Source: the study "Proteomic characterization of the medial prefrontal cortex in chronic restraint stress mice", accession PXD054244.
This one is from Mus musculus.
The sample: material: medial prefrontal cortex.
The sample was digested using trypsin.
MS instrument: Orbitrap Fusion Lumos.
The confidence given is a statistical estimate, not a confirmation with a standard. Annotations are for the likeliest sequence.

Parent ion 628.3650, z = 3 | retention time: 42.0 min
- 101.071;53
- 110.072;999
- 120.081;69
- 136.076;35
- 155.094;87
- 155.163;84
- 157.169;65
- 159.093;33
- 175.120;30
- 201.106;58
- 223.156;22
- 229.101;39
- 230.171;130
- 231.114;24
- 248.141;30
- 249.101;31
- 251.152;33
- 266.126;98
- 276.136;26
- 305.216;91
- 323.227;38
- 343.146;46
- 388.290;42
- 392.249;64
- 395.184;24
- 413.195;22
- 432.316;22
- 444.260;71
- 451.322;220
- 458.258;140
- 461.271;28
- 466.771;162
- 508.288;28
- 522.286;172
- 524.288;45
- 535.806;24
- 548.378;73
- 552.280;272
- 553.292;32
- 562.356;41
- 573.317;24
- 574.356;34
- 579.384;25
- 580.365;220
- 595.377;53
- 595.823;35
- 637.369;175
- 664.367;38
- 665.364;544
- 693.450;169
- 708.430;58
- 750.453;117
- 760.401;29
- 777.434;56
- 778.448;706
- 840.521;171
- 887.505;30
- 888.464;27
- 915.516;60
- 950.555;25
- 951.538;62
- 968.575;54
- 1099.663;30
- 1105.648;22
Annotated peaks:
| m/z | ion |
|---|---|
| 101.071 | Q immonium |
| 110.072 | H immonium |
| 120.081 | F immonium |
| 223.156 | int(LH-CO) |
| 248.141 | int(QF-CO) |
| 251.152 | int(LH) |
| 266.126 | int(HQ) |
| 276.136 | int(QF) |
| 305.216 | tag ion |
| 392.249 | b1 |
| 413.195 | int(HQF) |
| 451.322 | y1 |
| 458.258 | b5^2 |
| 522.286 | b6^2 |
| 524.288 | a2 |
| 552.280 | b2 |
| 562.356 | y2-H2O |
| 580.365 | y2 |
| 595.823 | b7^2 |
| 637.369 | a3 |
| 665.364 | b3 |
| 693.450 | y3 |
| 750.453 | a4 |
| 778.448 | b4 |
| 840.521 | y4 |
| 915.516 | b5 |
| 968.575 | y5 |
| 1105.648 | y6 |
Ranked matches:
* [+304.2071]-SC[+57.0215]LLHQFIEK[+304.2071] - 99%
PTMs: a TMTpro tag on the N-terminus, carbamidomethylation on C2 and a TMTpro tag on K10
Molecular formula: C73[13C]14H141N17[15N]4O22S
Explained intensity: 73%
Bond coverage: 9 of 9
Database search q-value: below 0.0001
Species: Mus musculus
Order taken from the database: none